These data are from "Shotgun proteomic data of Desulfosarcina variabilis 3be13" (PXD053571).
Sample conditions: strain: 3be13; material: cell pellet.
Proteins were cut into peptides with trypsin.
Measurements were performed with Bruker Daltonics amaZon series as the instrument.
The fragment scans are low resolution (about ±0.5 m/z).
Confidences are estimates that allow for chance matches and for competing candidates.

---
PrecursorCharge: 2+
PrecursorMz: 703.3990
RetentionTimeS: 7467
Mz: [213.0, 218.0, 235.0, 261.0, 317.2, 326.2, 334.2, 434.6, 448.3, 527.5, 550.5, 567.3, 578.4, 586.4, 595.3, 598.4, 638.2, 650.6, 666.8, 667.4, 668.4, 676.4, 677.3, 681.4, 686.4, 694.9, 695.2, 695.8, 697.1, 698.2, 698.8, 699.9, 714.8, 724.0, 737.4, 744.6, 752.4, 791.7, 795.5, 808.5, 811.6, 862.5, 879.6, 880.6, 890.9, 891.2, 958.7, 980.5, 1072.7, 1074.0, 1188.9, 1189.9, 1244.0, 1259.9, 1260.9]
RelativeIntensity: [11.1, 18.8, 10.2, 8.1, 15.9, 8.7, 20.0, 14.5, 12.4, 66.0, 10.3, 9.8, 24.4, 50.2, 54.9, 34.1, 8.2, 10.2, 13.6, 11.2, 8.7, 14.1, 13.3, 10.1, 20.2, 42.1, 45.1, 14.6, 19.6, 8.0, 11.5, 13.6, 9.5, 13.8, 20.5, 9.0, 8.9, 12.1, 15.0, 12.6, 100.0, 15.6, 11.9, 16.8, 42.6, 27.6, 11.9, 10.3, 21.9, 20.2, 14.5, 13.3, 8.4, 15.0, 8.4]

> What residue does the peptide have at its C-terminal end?
It is lysine (K).

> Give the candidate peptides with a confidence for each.
YAVNFVNAPIVAK
Confidence in the match: 99%

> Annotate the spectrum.
811.6 [y8], 527.5 [y5], 595.3 [b5], 586.4 [y11(2+)], 695.2 [precursor-NH3(2+)], 598.4 [y6], 578.4 [b5-NH3], 1072.7 [y10], 334.2 [b3], 317.2 [y3], 862.5 [b8-NH3], 1259.9 [b12], 1188.9 [b11], 676.4 [b6-H2O], 1189.9 [b11 M+1], 808.5 [b7], 448.3 [b4], 879.6 [b8], 958.7 [y9], 235.0 [b2], 567.3 [a5], 1260.9 [b12 M+1]

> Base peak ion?
You are looking at y8 at m/z 811.6, which corresponds to the last 8 residues (VNAPIVAK), charge 1+.

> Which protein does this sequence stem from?
D-3-phosphoglycerate dehydrogenase (serA_1, A0A5K7ZCU7, Desulfosarcina ovata), residues 381 to 393.